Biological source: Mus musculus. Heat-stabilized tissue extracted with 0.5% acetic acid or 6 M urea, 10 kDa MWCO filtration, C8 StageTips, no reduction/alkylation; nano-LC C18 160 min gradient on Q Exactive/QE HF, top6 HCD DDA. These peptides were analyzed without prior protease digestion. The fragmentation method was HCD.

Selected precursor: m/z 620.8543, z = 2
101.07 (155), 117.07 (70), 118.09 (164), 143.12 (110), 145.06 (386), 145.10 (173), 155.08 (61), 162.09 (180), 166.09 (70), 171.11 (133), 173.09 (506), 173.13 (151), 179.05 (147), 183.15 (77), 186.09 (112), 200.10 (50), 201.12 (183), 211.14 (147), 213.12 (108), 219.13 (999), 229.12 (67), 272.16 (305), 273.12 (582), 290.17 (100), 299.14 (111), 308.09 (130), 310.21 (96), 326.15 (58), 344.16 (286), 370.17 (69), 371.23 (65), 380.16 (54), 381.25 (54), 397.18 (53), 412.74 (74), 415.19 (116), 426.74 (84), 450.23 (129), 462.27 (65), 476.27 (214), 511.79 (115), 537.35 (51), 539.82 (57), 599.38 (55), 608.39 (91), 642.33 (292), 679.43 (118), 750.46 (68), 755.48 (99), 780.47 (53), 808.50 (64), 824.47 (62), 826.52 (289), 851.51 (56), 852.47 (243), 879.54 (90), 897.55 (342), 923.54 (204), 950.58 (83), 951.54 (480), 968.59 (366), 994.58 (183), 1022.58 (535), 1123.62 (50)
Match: SGQAAARPLVATV, probability 99%
Molecular formula: C53H93N17O17
Cleavages seen: 10 of 12
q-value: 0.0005
Protein match: Cytochrome b-c1 complex subunit Rieske, mitochondrial (Uqcrfs1, Q9CR68)
Protein positions: 56-68
Organism: Mus musculus
Residues whose order the peaks leave open: S1-G2, P8-L9
Ion assignments:
101.07  immonium Q
117.07  a2
118.09  y1
143.12  int VA-CO
145.06  b2
145.10  int AT-CO
155.08  int AT-H2O
171.11  int VA
173.09  int AT
183.15  int PL-CO
186.09  int GQ
200.10  int QA
201.12  y2-H2O
211.14  int PL
219.13  y2
272.16  y3-H2O
273.12  b3
290.17  y3
310.21  int PLV
326.15  b4-H2O
344.16  b4
371.23  y4-H2O
381.25  int PLVA
397.18  b5-H2O
415.19  b5
426.74  b9 2+
476.27  b10 2+
511.79  b11 2+
539.82  y11-H2O 2+
599.38  y6
642.33  b7
755.48  y7
808.50  y8-H2O
824.47  a9
826.52  y8
852.47  b9
879.54  y9-H2O
897.55  y9
923.54  a10
950.58  y10-H2O
951.54  b10
968.59  y10
994.58  a11
1022.58  b11
1123.62  b12